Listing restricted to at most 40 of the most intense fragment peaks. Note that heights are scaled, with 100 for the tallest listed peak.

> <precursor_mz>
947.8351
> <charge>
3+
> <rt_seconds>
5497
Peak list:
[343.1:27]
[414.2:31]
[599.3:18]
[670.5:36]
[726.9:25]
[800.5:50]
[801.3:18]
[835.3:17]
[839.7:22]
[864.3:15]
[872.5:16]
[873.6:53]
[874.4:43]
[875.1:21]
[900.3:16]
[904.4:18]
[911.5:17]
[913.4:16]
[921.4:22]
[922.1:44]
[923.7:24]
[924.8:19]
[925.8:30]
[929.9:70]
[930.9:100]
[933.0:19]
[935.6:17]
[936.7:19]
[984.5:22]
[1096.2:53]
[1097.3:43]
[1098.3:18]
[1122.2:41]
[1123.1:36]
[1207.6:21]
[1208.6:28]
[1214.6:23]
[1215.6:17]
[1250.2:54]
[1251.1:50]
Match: ANIEPSLVQEVFFGNVLSANLGQAPAR
Conf.: tentative, 60%
Neutral mass: 2840.483 Da
Fragment assignments: b17^2 (929.9) | b24^2 (1250.2) | b21^2 (1122.2) | y4 (414.2) | y3 (343.1) | b23^2 (1214.6) | y10 (984.5) | y23^2 (1207.6) | y6 (599.3)

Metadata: Digested with trypsin. Fragmented using CID. MS2 resolution: low (0.5 m/z tolerance).